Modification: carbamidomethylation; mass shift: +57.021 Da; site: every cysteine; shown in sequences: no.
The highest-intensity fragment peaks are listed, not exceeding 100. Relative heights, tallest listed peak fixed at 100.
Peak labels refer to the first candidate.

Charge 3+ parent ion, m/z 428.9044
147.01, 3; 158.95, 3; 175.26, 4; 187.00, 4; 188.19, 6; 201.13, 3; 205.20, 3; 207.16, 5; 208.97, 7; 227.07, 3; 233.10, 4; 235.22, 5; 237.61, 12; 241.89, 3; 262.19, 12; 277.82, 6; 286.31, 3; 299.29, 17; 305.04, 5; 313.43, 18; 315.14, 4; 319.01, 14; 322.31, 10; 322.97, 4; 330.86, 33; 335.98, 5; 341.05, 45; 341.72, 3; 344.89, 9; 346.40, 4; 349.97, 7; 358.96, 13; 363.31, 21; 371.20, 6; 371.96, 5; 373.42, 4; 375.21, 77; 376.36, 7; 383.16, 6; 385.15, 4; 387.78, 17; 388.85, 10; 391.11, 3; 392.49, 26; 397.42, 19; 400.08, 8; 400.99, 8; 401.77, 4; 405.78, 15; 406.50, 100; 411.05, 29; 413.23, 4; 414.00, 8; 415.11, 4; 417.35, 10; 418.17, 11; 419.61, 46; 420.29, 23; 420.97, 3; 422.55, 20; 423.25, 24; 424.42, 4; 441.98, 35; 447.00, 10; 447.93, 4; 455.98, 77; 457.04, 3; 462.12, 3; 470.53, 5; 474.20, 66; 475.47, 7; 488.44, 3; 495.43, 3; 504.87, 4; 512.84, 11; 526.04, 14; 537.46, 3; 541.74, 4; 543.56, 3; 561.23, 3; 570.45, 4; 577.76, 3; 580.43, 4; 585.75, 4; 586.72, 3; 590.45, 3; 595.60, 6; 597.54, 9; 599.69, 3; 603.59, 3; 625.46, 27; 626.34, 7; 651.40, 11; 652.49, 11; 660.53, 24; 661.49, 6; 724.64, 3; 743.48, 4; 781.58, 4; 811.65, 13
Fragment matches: y2 = 262.19 | y3 = 375.21 | y4 = 474.20 | y5 = 660.53 | y5^2 = 330.86 | y8^2 = 526.04 | b2 = 235.22 | b3 = 363.31 | b5 = 625.46 | b5^2 = 313.43 | b6 = 811.65 | b6^2 = 406.50 | b7^2 = 455.98 | b6-H2O^2 = 397.42 | b7-H2O^2 = 447.00 | parent-H2O^3 = 423.25 | y3+i = 376.36 | b5+i = 626.34 | y5+i = 661.49
Likeliest peptide: SFKYVWVLDK
Certainty: secure, 99%
Modifications: none | Molecular formula: C64H93N13O15 | Monoisotopic mass: 1283.6914 Da | Precursor mass error: -0.0 ppm | Intensity explained: 46% | Cleavages seen: 6 of 9

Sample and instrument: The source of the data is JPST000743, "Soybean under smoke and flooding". Conditions of this sample: organism: Glycine max. Protease used: trypsin. Instrument of acquisition: LTQ Orbitrap. MS2 resolution: low (0.5 m/z tolerance).